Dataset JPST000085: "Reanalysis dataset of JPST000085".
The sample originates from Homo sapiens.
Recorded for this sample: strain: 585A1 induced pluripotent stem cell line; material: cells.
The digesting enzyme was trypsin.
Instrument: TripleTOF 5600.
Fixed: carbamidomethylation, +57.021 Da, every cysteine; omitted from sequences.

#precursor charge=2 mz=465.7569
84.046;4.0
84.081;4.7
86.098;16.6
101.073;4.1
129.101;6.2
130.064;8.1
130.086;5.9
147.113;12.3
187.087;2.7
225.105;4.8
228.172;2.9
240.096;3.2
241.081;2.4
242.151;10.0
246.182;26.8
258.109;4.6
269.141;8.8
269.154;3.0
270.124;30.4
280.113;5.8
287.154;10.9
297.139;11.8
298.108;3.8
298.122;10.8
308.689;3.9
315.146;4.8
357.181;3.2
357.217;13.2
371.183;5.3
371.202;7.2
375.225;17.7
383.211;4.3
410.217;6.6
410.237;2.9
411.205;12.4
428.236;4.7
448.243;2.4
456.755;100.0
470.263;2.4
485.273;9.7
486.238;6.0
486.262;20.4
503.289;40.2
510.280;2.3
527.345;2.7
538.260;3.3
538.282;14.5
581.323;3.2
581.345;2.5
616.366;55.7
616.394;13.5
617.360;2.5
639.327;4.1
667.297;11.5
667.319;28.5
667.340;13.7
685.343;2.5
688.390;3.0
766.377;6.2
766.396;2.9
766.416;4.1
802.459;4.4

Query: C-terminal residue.
Residue: lysine (K).

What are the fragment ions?
147.113 is y1 +K, 246.182 is y2 +V, 375.225 is y3 +E, 503.289 is y4 +Q, 616.366 is y5 +L, 308.689 is y5^2+, 802.459 is y6 +W, 315.146 is b2 +QW, 428.236 is b3 +L, 685.343 is b5 +QE, 129.101 is y1-H2O, 130.086 is y1-NH3, 228.172 is y2-H2O, 357.217 is y3-H2O, 485.273 is y4-H2O, 486.262 is y4-NH3, 297.139 is b2-H2O, 298.122 is b2-NH3, 410.217 is b3-H2O, 411.205 is b3-NH3, 538.282 is b4-H2O, 667.319 is b5-H2O, 766.396 is b6-H2O, 101.073 is a1, 287.154 is a2, 456.755 is precursor-H2O^2+, 242.151 is int LQ, 258.109 is int QE, 357.181 is int QEV, 470.263 is int LQEV, 84.046 is immonium E-H2O, 84.081 is immonium K-NH3, 86.098 is immonium L/I

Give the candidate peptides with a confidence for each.
QWLQEVK
Reliability: 99%

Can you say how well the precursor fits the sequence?
The m/z should be 465.7558 in theory, so the error is +2.3 ppm.

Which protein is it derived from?
Aspartate aminotransferase, mitochondrial (GOT2, P00505), residues 339 to 345.